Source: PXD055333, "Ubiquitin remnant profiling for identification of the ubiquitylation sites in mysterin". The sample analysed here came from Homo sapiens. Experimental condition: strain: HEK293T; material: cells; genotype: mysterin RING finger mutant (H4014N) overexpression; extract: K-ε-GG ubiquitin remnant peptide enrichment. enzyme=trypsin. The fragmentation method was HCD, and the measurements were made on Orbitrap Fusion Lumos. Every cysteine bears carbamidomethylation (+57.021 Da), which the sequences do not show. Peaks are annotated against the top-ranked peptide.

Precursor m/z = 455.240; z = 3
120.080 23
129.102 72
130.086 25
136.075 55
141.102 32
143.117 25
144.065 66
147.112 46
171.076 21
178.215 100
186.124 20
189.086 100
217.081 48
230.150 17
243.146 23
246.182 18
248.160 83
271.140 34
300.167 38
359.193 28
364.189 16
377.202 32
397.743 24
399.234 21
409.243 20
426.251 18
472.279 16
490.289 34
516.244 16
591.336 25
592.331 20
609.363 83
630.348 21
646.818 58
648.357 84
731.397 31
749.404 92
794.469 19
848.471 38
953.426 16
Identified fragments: 147.112 -> y1; 248.160 -> y2; 377.202 -> y3; 490.289 -> y4; 591.336 -> y5; 648.357 -> y6; 749.404 -> y7; 848.471 -> y8; 217.081 -> b2; 516.244 -> b4; 129.102 -> y1-H2O; 130.086 -> y1-NH3; 230.150 -> y2-H2O; 359.193 -> y3-H2O; 472.279 -> y4-H2O; 630.348 -> y6-H2O; 731.397 -> y7-H2O; 189.086 -> a2; 300.167 -> GK[GG] internal; 399.234 -> GK[GG]V internal
ID: DTGK[GG]VTGTLETK
Conf.: 99%
Mods: a diglycine remnant of ubiquitin on K4
Chemical formula: C56H98N16O23
Calculated mass: 1362.6991 Da
Matched intensity: 56%
Cleavages seen: 9 of 11
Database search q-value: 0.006
Protein: Non-selective voltage-gated ion channel VDAC2 (VDAC2, P45880)
Taxon: Homo sapiens
Cleavage: one end was not made by the enzyme
Order not fixed by the main ion series: D1-T2, G3-K4